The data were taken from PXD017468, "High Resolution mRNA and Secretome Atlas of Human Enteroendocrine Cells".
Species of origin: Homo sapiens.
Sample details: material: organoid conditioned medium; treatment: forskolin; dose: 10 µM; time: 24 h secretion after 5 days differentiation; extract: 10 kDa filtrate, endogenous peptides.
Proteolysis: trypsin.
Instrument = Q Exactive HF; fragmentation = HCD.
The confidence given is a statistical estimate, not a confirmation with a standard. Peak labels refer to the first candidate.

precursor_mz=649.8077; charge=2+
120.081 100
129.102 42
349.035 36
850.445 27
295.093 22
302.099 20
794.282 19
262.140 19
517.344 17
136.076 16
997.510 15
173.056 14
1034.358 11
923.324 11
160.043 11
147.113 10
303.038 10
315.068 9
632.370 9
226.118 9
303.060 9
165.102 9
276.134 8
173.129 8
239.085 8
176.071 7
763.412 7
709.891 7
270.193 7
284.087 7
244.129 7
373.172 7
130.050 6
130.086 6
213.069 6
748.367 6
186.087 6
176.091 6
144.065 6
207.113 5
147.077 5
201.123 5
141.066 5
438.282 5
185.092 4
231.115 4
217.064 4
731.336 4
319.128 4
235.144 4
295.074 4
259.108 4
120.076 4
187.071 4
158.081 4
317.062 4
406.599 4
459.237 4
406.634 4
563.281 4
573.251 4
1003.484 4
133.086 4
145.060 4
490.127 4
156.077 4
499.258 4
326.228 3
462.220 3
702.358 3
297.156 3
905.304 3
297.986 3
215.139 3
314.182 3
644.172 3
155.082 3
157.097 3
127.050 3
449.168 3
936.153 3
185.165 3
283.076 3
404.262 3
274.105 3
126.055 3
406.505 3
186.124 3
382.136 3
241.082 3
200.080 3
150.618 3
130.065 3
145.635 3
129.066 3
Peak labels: 147.11 -> y1, 404.26 -> y3, 517.34 -> y4, 632.37 -> y5, 763.41 -> y6, 850.45 -> y7, 997.51 -> y8, 499.26 -> y8 2+, 173.06 -> b2, 302.10 -> b3, 449.17 -> b4, 129.10 -> y1-H2O, 130.09 -> y1-NH3, 284.09 -> b3-H2O, 145.06 -> a2, 274.11 -> a3, 120.08 -> imm(F)
Best candidate: DGEFSMDLRTK (99%)
Mods: none
Theoretical neutral mass: 1297.5973 Da
Precursor error: +2.8 ppm
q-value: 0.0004
Termini: one end was not made by the enzyme
Order not shown by the fragments: D1-G2, R9-T10